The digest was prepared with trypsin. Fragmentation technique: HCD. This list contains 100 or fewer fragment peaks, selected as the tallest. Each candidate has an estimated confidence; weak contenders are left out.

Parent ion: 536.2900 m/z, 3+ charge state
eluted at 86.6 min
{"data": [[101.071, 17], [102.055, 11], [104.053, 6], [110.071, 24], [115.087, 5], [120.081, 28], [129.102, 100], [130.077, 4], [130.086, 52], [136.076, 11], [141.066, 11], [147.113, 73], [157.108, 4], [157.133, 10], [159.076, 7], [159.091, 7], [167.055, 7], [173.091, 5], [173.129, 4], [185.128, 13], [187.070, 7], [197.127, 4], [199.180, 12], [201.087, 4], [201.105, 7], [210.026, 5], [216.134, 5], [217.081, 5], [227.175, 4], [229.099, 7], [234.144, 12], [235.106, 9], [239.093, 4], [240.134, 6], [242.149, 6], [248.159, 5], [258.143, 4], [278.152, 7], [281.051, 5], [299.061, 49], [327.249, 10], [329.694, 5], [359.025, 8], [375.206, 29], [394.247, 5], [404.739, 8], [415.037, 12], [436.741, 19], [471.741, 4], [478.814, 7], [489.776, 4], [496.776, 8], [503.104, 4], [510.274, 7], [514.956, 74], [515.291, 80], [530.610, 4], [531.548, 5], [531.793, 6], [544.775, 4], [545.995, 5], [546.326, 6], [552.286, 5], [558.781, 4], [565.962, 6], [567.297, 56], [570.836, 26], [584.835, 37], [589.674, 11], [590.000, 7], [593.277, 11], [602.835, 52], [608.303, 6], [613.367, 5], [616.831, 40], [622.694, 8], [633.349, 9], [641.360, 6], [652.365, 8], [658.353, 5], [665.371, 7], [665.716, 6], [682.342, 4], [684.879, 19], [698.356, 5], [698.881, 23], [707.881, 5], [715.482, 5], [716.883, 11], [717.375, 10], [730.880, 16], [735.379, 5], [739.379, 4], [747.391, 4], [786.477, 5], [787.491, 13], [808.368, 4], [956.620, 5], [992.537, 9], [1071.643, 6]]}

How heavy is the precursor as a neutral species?
The m/z less the proton mass (1.00728), all multiplied by 3, is 1605.848 Da.

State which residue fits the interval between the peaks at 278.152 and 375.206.
The interval measures 97.054 and matches proline (P), residue mass 97.053.

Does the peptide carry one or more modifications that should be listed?
Yes, the following: oxidation on M4.

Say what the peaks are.
147.113 -> y1 +K | 278.152 -> y2 +M | 375.206 -> y3 +P | 735.379 -> y6 +FNV | 329.694 -> b5²⁺ | 436.741 -> b7²⁺ +VD | 510.274 -> b8²⁺ +F | 567.297 -> b9²⁺ +N | 616.831 -> b10²⁺ +V | 730.880 -> b12²⁺ +PM | 129.102 -> y1-H2O | 130.086 -> y1-NH3 | 544.775 -> y9-NH3²⁺ | 120.081 -> b2-NH3²⁺ | 641.360 -> b5-NH3 | 558.781 -> b9-NH3²⁺ | 327.249 -> a3 | 514.956 -> parent-CH4SO³⁺ | 530.610 -> parent-NH3³⁺ | 104.053 -> immonium M | 515.291 -> parent-CH4SO³⁺ isotope

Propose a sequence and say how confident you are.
{"RVVM[+15.9949]RVDFNVPMK": 0.99}